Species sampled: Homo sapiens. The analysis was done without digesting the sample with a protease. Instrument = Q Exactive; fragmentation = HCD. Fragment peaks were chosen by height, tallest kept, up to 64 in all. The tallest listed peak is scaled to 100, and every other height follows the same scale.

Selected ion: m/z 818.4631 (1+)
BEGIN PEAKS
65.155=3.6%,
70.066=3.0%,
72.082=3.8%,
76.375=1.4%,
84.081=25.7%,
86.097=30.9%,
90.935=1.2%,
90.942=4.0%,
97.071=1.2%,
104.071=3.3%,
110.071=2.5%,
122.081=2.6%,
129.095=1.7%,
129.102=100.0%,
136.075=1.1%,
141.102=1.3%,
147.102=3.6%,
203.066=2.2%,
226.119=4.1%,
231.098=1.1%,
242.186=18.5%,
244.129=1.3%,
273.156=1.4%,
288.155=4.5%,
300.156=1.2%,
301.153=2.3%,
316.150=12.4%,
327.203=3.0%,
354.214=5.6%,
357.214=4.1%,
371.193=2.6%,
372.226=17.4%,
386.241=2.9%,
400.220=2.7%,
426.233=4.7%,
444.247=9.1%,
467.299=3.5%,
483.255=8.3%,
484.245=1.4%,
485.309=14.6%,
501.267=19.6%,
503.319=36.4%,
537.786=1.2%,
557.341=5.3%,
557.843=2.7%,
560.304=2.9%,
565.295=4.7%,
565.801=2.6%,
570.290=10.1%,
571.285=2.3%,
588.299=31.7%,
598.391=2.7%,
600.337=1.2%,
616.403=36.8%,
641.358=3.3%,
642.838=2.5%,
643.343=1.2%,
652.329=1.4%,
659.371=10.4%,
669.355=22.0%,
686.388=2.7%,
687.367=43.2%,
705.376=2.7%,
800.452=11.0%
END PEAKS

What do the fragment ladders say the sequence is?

For precursor m/z 818.4631 and charge 1+: neutral mass 817.456 Da.

Start at 1.007 (a proton) and follow the b series from the N-terminus:
b2 203.066: +202.059 = a gap that fits A + M, or C + V, or D + S (order open)
b3 316.150: +113.084 = L/I
b4 444.247: +128.097 = K
b5 501.267: +57.020 = G
b6 588.299: +87.032 = S
b7 687.367: +99.068 = V
Spacing between the final b ion and MH+ minus water: 113.09 = L/I

Reading, N- to C-terminus: <202.059>LKGSVL (unresolved stretches are given as masses). Any L could be I.

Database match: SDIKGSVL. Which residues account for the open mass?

The gap of 202.059 is SD, calculated 202.059.
The peptide's calculated mass is 817.455 Da.

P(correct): 0.99
Matched peaks:
  72.082 V immonium
  84.081 K-NH3 immonium
  86.097 L/I immonium
  203.066 b2
  226.119 internal-GSV-H2O
  242.186 internal-IK
  244.129 internal-GSV
  273.156 internal-KGS
  288.155 a3
  316.150 b3
  357.214 y4-H2O
  372.226 internal-KGSV
  386.241 internal-IKGS
  426.233 b4-H2O
  444.247 b4
  483.255 b5-H2O
  484.245 b5-NH3
  485.309 y5-H2O
  501.267 b5
  503.319 y5
  560.304 a6
  570.290 b6-H2O
  588.299 b6
  598.391 y6-H2O
  616.403 y6
  659.371 a7
  669.355 b7-H2O
  687.367 b7
  800.452 prec-H2O